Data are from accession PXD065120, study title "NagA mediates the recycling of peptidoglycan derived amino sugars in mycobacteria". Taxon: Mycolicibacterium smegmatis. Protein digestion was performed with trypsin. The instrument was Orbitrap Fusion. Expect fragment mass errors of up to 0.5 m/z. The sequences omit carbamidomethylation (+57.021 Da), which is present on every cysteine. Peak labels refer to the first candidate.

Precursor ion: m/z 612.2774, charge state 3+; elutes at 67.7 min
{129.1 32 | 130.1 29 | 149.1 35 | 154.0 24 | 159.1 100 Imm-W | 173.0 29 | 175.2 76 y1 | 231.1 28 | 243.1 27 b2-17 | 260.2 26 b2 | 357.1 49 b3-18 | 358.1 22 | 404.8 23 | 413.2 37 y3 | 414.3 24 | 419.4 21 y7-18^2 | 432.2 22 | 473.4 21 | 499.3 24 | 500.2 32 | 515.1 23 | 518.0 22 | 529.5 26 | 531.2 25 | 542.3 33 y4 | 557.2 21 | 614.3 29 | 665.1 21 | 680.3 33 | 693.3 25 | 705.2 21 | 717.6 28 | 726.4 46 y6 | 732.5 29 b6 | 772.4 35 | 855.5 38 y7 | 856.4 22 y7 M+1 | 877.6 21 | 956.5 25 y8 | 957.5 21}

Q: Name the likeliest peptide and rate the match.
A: MQDNWGFTELAEHTR - near certain

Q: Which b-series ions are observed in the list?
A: b2 and b6.

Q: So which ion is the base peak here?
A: mz=159.1; ion=Imm-W; description=the immonium ion of tryptophan